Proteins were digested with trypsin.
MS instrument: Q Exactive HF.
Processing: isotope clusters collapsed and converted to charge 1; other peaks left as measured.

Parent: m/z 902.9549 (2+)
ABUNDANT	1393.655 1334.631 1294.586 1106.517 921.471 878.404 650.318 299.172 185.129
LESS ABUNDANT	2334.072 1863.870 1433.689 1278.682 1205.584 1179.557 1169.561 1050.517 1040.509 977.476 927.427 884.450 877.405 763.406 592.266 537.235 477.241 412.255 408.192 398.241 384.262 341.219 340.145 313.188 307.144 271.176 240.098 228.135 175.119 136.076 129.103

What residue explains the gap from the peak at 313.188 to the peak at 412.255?
Gap of 99.067 observed, consistent with residue mass 99.068 for valine (V).

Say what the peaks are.
307.144: y2 +C[+57.0215]K, 408.192: y3 +T, 537.235: y4 +E, 650.318: y5 +L, 763.406: y6 +I, 921.471: y8 +GT, 1050.517: y9 +E, 1179.557: y10 +E, 1294.586: y11 +D, 1393.655: y12 +V, 185.129: b2 +IA, 313.188: b4 +AG, 412.255: b5 +V, 129.103: y1-H2O, 384.262: a5, 228.135: internal AGV, 299.172: internal AAGV

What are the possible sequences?
IAAGVVDEEGTILETC[+57.0215]K - firm